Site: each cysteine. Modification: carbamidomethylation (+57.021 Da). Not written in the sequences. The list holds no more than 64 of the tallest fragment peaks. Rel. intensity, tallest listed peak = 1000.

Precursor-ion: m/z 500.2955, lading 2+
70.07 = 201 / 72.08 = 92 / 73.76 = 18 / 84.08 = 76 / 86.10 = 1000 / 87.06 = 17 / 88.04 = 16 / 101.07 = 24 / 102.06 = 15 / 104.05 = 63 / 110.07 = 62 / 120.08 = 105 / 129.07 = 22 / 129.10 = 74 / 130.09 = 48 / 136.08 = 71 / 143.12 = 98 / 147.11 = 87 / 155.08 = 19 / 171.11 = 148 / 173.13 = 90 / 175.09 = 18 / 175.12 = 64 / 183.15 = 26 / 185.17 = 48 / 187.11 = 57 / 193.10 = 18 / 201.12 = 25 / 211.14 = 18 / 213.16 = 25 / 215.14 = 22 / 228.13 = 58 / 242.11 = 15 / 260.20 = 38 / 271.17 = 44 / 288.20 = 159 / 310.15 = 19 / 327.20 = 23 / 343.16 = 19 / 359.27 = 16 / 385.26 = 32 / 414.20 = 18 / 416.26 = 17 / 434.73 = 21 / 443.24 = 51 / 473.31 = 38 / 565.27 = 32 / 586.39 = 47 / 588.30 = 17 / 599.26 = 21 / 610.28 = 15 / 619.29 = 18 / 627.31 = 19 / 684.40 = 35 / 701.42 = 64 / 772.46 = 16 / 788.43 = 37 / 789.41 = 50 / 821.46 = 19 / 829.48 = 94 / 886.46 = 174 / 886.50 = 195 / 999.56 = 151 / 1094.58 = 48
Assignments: 147.11 y1 +K, 260.20 y2 +L, 359.27 y3 +V, 473.31 y4 +N, 586.39 y5 +I, 701.42 y6 +D, 772.46 y7 +A, 829.48 y8 +G, 886.50 y9 +G, 171.11 b2 +LG, 228.13 b3 +G, 414.20 b5 +AD, 129.10 y1-H2O, 130.09 y1-NH3, 143.12 a2, 101.07 int GA-CO, 129.07 int GA, 185.17 int VL-CO, 213.16 int VL, 327.20 int INV, 343.16 int DIN, 72.08 V immonium, 84.08 K-NH3 immonium, 86.10 L/I immonium, 87.06 N immonium, 88.04 D immonium
Suggested sequence: LGGADINVLK (99%)
Mods: none | Monoisotopic mass: 998.5760 Da | Share of listed intensity explained: 56% | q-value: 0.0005 | Protein match: Enoyl-CoA hydratase (NEMVEDRAFT_v1g195800, A7T5A3) | Position in protein: 255-264 | Taxon: Nematostella vectensis | Neutral mass: 998.576 Da | Order not fixed by the main ion series: none

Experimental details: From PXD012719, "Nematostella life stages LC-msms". In terms of species, the sample is from Nematostella vectensis. Enzymatic digestion was performed using trypsin. Recorded on Q Exactive. Charge deconvolution was applied to those fragments whose charge was readable.